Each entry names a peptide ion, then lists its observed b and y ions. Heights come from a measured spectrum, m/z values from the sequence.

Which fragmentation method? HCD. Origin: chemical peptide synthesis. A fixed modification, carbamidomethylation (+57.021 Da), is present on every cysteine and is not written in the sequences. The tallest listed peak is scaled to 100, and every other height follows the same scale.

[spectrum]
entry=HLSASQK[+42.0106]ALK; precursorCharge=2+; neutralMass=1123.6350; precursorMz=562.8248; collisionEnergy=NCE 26
m/z|abundance|label
147.113|6|y1
251.150|78|b2
260.197|5|y2
331.234|3|y3
338.182|5|b3
397.711|8|b7^2
409.219|2|b4
433.230|5|b8^2
494.295|2|y9^2
501.340|2|y4
624.310|1|b6
629.398|1|y5
716.430|5|y6
787.467|9|y7
794.416|3|b7
865.453|9|b8
874.499|100|y8
978.537|7|b9
987.583|25|y9

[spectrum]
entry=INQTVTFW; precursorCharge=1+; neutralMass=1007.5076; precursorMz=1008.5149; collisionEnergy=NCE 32
m/z|abundance|label
205.097|23|y1
228.134|70|b2
352.166|44|y2
356.193|100|b3
453.213|13|y3
457.241|71|b4
556.309|19|b5
657.357|13|b6
804.425|4|b7

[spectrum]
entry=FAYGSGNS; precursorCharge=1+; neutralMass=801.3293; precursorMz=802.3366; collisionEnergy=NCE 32
m/z|abundance|label
219.113|100|b2
220.093|41|y2
277.114|25|y3
364.146|21|y4
382.176|36|b3
421.168|57|y5
439.198|38|b4
584.231|73|y6